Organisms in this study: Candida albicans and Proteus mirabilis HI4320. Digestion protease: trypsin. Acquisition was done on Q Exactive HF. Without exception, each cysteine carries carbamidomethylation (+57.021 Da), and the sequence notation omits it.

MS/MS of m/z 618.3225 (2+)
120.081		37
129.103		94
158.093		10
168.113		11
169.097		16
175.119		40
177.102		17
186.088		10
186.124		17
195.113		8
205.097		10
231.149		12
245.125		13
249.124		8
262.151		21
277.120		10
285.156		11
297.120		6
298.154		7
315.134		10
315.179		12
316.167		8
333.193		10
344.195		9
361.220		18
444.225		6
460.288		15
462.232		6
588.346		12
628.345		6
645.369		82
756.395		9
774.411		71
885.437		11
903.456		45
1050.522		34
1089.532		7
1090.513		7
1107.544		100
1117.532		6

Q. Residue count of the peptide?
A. The peptide has 11 residues.

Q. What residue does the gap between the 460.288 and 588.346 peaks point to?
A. The gap is 128.058, which matches glutamine (Q), residue mass 128.059.

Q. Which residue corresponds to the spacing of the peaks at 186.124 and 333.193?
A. The observed gap, 147.069, agrees with the residue mass of phenylalanine (F), 147.068.

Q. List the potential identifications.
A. KGFEEGQVVSR
Assignment confidence: 99%

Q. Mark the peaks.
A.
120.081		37 imm F
129.103		94 none
158.093		10 y1-NH3
168.113		11 b2-H2O
169.097		16 b2-NH3
175.119		40 y1
177.102		17 int. GF-CO
186.088		10 int. GQ
186.124		17 b2
195.113		8 none
205.097		10 int. GF
231.149		12 none
245.125		13 y2-NH3
249.124		8 int. FE-CO
262.151		21 y2
277.120		10 int. FE
285.156		11 int. GQV
297.120		6 none
298.154		7 none
315.134		10 none
315.179		12 b3-H2O
316.167		8 b3-NH3
333.193		10 b3
344.195		9 y3-NH3
361.220		18 y3
444.225		6 b4-H2O
460.288		15 y4
462.232		6 b4
588.346		12 y5
628.345		6 y6-NH3
645.369		82 y6
756.395		9 y7-H2O
774.411		71 y7
885.437		11 y8-H2O
903.456		45 y8
1050.522		34 y9
1089.532		7 y10-H2O
1090.513		7 y10-NH3
1107.544		100 y10
1117.532		6 none

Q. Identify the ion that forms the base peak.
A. The signal at m/z 1107.544 is annotated y10: the last 10 residues (GFEEGQVVSR), charge 1+.

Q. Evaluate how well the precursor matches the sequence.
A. Referenced to the computed m/z of 618.3226, the error is -0.1 ppm.

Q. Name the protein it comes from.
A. Autonomous glycyl radical cofactor (grcA, B4F057, Proteus mirabilis), residues 36 to 46.